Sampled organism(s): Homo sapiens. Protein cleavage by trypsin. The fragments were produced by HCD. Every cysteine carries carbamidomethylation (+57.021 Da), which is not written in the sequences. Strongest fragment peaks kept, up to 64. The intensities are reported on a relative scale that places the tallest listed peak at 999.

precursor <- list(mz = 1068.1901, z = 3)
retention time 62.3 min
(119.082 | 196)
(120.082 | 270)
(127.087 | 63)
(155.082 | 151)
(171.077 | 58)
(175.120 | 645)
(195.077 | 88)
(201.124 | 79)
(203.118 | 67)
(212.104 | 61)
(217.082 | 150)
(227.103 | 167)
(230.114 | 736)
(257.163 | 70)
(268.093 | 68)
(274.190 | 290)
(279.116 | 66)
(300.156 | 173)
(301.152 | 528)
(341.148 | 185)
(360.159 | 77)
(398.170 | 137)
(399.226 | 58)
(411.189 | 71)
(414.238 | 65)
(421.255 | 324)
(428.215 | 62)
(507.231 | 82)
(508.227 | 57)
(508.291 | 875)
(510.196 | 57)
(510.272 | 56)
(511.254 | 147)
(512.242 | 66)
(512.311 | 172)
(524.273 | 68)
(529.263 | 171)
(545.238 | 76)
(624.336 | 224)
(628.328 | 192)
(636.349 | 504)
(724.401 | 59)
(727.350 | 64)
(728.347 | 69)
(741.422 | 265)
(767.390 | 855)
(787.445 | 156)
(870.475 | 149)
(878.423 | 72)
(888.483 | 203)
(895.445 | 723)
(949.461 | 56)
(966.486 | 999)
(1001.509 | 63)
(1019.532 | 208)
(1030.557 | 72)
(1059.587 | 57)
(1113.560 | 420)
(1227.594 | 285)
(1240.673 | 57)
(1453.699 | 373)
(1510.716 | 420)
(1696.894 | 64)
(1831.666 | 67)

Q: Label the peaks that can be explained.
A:
- 120.082: imm F
- 127.087: GP-28 internal
- 155.082: GP internal
- 175.120: y(1)
- 212.104: b(2)-18
- 217.082: DT internal
- 227.103: PE internal
- 230.114: b(2)
- 257.163: y(2)-17
- 274.190: y(2)
- 279.116: FM internal
- 300.156: ALD internal
- 301.152: b(3)
- 341.148: PEN internal
- 360.159: MLD internal
- 398.170: GPEN internal
- 414.238: b(4)
- 421.255: y(3)
- 428.215: QALD internal
- 507.231: FMLD internal
- 508.291: y(4)
- 511.254: b(5)-18
- 512.242: b(5)-17
- 529.263: b(5)
- 624.336: b(6)-18
- 636.349: y(5)
- 724.401: b(7)-17
- 727.350: y(12)^2
- 741.422: b(7)
- 767.390: y(6)
- 870.475: b(8)-18
- 878.423: y(7)-17
- 888.483: b(8)
- 895.445: y(7)
- 949.461: y(8)-17
- 966.486: y(8)
- 1001.509: b(9)-18
- 1019.532: b(9)
- 1113.560: y(9)
- 1227.594: y(10)
- 1453.699: y(12)
- 1510.716: y(13)

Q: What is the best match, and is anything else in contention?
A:
1. TQALDLVFMLDTSASVGPENFAQMQSFVR [very high]

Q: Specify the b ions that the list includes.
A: b2, b3, b4, b5, b7, b8 and b9.